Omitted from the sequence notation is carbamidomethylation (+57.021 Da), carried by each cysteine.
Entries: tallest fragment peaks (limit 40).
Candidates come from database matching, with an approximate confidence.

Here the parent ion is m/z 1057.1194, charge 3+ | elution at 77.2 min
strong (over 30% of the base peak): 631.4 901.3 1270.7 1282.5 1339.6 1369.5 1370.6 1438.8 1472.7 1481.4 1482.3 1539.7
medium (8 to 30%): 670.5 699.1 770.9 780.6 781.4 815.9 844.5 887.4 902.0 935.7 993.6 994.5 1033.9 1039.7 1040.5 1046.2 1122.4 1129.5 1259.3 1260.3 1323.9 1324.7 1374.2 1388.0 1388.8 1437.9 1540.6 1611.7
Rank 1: AHSVEECRCPIGYAGLSCESCDAHFTR
Assignment confidence: confident, 99%
Precursor mass error: +3.0 ppm | Backbone bonds with an ion: 17 of 26 | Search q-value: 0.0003 | Residues whose order the peaks leave open: A1-H2, C7-C9, P10-I11, S20-D22, A23-H24, F25-R27
Identified fragments: 631.4 is y5 | 670.5 is b11^2 | 699.1 is b12^2 | 780.6 is b13^2 | 815.9 is b14^2 | 844.5 is b15^2 | 887.4 is y15^2 | 901.3 is b16^2 | 935.7 is b17-H2O^2 | 993.6 is y8 | 994.5 is y8 iso1 | 1122.4 is y9 | 1129.5 is b9 | 1259.3 is y21^2 | 1282.5 is y10 | 1323.9 is y22^2 | 1339.6 is b11 | 1369.5 is y11 | 1370.6 is y11 iso1 | 1374.2 is b24^2 | 1388.0 is y23^2 | 1437.9 is y24^2 | 1438.8 is b25-H2O^2 | 1481.4 is y25^2 | 1482.3 is y12 | 1539.7 is y13 | 1540.6 is y13 iso1

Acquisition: The origin of the sample is Canis lupus familiaris. Sample details: strain: MDCK; material: extracellular vesicles from conditioned medium; medium: MEM with 5% exosome-depleted FBS; extract: ultracentrifugation pellet, tryptic digest. The protease here was trypsin. The instrument was LTQ Orbitrap Elite. Expect fragment mass errors of up to 0.5 m/z.